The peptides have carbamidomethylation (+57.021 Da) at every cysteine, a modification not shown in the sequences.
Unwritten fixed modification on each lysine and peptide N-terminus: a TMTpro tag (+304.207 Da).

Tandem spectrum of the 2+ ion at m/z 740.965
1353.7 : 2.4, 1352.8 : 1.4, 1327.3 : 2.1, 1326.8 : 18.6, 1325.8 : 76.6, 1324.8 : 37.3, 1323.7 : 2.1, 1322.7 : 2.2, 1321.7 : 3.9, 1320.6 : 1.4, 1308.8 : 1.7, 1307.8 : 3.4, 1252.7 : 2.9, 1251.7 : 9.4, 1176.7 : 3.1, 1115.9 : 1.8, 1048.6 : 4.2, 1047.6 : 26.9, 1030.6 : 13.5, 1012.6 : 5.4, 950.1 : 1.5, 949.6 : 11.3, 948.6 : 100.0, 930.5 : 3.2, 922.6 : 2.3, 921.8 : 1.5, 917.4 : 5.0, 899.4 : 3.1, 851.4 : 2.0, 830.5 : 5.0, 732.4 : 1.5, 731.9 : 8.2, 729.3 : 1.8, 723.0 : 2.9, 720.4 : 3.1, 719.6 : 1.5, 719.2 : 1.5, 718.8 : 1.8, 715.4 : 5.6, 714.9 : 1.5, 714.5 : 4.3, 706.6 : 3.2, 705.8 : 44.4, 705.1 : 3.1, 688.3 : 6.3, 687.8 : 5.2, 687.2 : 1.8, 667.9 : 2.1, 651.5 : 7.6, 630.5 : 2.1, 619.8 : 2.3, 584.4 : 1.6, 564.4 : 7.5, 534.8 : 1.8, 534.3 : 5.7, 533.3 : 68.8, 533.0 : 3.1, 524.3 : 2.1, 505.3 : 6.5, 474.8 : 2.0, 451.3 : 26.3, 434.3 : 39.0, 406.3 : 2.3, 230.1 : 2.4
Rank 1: EVPISSIK
Confidence in the match: very high
Modifications: only the fixed ones
Formula: C55[13C]14H119N11[15N]4O19
Share of listed intensity explained: 57%
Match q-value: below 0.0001
Identified fragments: 451.3 (y(1)); 564.4 (y(2)); 651.5 (y(3)); 851.4 (y(5)); 948.6 (y(6)); 474.8 (y(6)²⁺); 1047.6 (y(7)); 524.3 (y(7)²⁺); 434.3 (b(1)); 533.3 (b(2)); 630.5 (b(3)); 830.5 (b(5)); 917.4 (b(6)); 1030.6 (b(7)); 720.4 (y(4)-H2O); 1012.6 (b(7)-H2O); 406.3 (a(1)); 505.3 (a(2)); 715.4 (a(4)); 731.9 (precursor-H2O²⁺); 534.3 (b(2) iso1); 949.6 (y(6) iso1); 1048.6 (y(7) iso1)

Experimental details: Derived from Streptomyces formicae. Sample conditions: material: whole-cell biomass; medium: SFM agar; time: 5 days growth. The protein sample was treated with trypsin for digestion. Instrument used: Orbitrap Eclipse. Fragmentation used: CID. Fragments were measured at unit resolution, so match them within 0.5 m/z.